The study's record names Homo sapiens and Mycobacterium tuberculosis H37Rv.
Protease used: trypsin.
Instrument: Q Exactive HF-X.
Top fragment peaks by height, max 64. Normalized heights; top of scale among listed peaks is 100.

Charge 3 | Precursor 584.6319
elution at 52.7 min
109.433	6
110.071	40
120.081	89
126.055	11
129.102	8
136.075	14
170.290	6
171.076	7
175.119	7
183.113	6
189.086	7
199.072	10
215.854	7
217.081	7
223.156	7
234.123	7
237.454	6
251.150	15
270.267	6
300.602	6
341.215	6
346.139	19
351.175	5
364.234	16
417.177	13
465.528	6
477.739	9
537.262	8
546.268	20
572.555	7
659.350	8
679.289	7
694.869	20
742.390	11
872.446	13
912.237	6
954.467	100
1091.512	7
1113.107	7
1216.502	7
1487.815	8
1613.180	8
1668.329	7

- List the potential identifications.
  ESFALLHPDGYALYR
Estimated confidence: very strong, 99%
Next best: n/a

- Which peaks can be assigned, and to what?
  954.467 (y8), 120.081 (immonium F), 110.071 (immonium H), 546.268 (y9^2+), 694.869 (y12^2+), 346.139 (b3-H2O), 364.234 (int. LLH), 251.150 (int. LH), 136.075 (immonium Y), 417.177 (b4-H2O), 742.390 (y6), 199.072 (b2-H2O), 477.739 (y8^2+), 659.350 (y11^2+), 537.262 (y9-H2O^2+), 223.156 (int. LH-CO), 217.081 (b2), 1091.512 (y9), 189.086 (a2), 175.119 (y1)

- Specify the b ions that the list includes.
  b2.

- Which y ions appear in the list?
  y1, y6, y8, y9, y11 and y12.